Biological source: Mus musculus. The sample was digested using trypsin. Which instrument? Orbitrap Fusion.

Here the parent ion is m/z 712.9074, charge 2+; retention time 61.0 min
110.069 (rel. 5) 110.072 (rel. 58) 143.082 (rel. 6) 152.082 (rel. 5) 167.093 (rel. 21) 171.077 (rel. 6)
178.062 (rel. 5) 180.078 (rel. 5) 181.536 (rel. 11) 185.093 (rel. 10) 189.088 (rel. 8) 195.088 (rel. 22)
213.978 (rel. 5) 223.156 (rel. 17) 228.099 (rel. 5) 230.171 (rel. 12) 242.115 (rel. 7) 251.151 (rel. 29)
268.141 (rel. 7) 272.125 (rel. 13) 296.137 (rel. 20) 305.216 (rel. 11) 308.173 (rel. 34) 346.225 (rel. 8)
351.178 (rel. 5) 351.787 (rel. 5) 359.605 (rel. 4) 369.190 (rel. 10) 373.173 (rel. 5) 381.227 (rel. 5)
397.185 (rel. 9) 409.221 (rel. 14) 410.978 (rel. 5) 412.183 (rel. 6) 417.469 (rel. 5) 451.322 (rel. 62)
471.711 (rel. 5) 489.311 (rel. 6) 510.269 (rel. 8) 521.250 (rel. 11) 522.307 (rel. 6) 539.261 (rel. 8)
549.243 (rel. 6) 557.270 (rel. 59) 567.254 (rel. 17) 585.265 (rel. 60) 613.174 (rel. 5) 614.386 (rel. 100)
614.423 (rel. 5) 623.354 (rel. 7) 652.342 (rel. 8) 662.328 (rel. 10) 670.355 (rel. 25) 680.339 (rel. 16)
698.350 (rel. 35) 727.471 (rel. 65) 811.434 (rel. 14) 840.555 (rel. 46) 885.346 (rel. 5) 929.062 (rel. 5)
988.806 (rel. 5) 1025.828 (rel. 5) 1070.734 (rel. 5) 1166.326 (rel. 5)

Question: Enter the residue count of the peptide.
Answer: Length: 10 residues.

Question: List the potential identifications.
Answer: STTTGHLIYK[+304.2071] (almost certain)

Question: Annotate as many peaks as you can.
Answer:
y1 +K[+304.2071] 451.322
y2 +Y 614.386
y3 +I 727.471
y4 +L 840.555
y5++ +H 489.311
b2 +ST 189.088
b6 585.265
b7 +L 698.350
b8 +I 811.434
b2-H2O 171.077
b3-H2O 272.125
b4-H2O 373.173
b6-H2O 567.254
b7-H2O 680.339
a6 557.270
a7 670.355
int. GH-CO 167.093
int. GH 195.088
int. HL-CO 223.156
int. HL 251.151
int. TGH 296.137
int. GHL 308.173
int. TTGH 397.185
int. TGHL 409.221
immonium H 110.072
cleaved tag 305.216

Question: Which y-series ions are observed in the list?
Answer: y1, y2, y3, y4 and y5.

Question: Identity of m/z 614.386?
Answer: m/z 614.386 is identified as y2, representing the last 2 residues (YK), charge 1+.

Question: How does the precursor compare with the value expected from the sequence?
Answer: Against the calculated m/z of 712.9071, the error is +0.5 ppm.

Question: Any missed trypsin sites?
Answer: No missed sites.